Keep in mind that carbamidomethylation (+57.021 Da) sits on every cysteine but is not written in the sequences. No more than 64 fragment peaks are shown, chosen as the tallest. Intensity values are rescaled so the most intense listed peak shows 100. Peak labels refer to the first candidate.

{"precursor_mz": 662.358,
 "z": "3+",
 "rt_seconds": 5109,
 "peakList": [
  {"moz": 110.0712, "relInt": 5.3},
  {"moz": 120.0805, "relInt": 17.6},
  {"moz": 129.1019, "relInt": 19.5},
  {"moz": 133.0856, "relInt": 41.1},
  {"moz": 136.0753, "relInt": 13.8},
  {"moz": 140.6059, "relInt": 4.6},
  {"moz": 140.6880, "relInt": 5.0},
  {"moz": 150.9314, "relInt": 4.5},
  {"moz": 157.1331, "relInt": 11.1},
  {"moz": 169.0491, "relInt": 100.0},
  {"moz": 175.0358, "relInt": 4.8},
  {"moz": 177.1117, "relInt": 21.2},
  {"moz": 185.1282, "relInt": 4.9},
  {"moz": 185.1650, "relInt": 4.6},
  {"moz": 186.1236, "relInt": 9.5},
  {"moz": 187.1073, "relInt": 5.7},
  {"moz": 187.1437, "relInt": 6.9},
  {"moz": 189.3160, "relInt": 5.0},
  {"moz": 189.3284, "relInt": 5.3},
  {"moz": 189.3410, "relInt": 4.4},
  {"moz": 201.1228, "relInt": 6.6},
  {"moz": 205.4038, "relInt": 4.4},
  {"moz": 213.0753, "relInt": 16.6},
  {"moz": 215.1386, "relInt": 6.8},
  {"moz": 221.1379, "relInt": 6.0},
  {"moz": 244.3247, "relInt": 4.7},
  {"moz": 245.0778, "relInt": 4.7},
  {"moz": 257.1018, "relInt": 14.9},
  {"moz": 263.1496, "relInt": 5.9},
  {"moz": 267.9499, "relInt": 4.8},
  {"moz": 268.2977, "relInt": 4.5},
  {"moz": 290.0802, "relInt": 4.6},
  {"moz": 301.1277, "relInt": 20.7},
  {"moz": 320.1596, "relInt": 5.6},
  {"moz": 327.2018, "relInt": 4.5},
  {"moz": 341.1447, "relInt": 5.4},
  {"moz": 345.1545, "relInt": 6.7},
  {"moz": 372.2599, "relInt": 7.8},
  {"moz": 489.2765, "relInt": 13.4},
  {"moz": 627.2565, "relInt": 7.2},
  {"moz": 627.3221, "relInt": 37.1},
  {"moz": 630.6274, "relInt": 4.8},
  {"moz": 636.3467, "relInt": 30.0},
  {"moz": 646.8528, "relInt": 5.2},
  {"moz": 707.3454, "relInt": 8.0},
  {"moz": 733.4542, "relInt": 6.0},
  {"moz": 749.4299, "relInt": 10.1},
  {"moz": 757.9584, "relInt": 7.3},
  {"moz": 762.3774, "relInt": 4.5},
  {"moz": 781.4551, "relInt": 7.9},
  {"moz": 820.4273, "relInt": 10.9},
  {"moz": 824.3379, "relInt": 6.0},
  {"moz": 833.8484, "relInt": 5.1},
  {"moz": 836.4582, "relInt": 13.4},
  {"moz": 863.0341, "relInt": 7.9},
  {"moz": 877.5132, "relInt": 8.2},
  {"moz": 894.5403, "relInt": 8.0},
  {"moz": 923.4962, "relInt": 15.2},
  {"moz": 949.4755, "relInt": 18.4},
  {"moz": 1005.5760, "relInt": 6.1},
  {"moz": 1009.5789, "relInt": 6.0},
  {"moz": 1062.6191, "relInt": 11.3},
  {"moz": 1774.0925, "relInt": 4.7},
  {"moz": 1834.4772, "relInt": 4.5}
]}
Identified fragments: 489.2765: y4, 636.3467: y5 +F, 749.4299: y6 +L, 836.4582: y7 +S, 923.4962: y8 +S, 707.3454: b6, 820.4273: b7 +L, 949.4755: b8 +E, 110.0712: immonium H, 120.0805: immonium F
Putative peptide: NLHNEVLEISSLFINSR
How sure: probable
PTMs: none
Formula: C87H141N25O28
Calculated monoisotopic mass: 1984.0378 Da
Explained intensity: 20%
Bonds covered: 8 of 16
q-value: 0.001
Organism: Homo sapiens

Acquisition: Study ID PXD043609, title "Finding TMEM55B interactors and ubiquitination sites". The biological source of the sample is Homo sapiens. Sample details: strain: U2OS; material: cells; genotype: overexpression of TMEM55B-GFP; extract: GFP immunoprecipitation, gel bands. Peptides were generated by digestion with trypsin. Instrument and fragmentation method: Orbitrap Fusion Lumos, HCD.